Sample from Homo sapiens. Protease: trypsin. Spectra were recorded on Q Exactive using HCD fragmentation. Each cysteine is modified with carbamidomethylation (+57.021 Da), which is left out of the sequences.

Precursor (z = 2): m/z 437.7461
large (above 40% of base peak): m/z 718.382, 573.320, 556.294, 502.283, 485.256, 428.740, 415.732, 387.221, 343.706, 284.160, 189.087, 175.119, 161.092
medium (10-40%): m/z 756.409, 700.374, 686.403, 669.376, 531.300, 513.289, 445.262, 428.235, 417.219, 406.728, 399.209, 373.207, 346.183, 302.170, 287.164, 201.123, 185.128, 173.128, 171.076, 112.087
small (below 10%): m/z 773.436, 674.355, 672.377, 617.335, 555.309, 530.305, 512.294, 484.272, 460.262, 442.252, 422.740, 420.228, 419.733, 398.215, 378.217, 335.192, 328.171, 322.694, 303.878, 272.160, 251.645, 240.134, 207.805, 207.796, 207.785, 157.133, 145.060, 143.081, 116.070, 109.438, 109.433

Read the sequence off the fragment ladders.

Given a precursor m/z of 437.7461 and a charge of 2+, the neutral mass equals 873.478 Da.

y series (read from the C-terminus; start 19.018, water plus a proton):
y1 175.119: +156.101 = R
y? 445.262: +270.143 = perhaps N + R (order unknown)
y? 502.283: +57.021 = G
y? 573.320: +71.037 = A
y? 686.403: +113.083 = L/I
y? 773.436: +87.033 = S
How far from the last y ion to MH+? 101.05 = T

b ladder, read from the N-terminal end, beginning with a proton (1.007):
b2 189.087: +188.080 = perhaps G + M, or S + T (order unknown)
b3 302.170: +113.083 = L/I
b4 373.207: +71.037 = A
b? 700.374: +327.167 = a gap, left open
Going from the last b ion to the whole peptide (MH+ minus water): 156.10 = R

Result: TSLAG[270.143]R, incomplete where a mass is shown. Any L could be I.

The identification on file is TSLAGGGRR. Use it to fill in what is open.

GGR accounts for the 270.143 gap (calc. 270.144).
Peptide mass: 873.478 Da (calculated).

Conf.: 0.99
Ions assigned: y(1) at 175.119, y(4) at 445.262, y(5) at 502.283, y(5)^2 at 251.645, y(6) at 573.320, y(6)^2 at 287.164, y(7) at 686.403, y(7)^2 at 343.706, y(8) at 773.436, y(8)^2 at 387.221, b(2) at 189.087, b(3) at 302.170, b(4) at 373.207, b(8) at 700.374, y(4)-NH3 at 428.235, y(5)-NH3 at 485.256, y(6)-NH3 at 556.294, y(7)-NH3 at 669.376, y(7)-NH3^2 at 335.192, y(8)-NH3 at 756.409, y(8)-H2O^2 at 378.217, b(2)-H2O at 171.076, b(3)-H2O at 284.160, a(2) at 161.092, a(8) at 672.377, precursor-H2O^2 at 428.740, int. LA-CO at 157.133, int. SL-CO at 173.128, int. LA at 185.128, int. SL at 201.123, int. SLA at 272.160, int. GGGR at 328.171, R-NH3 immonium at 112.087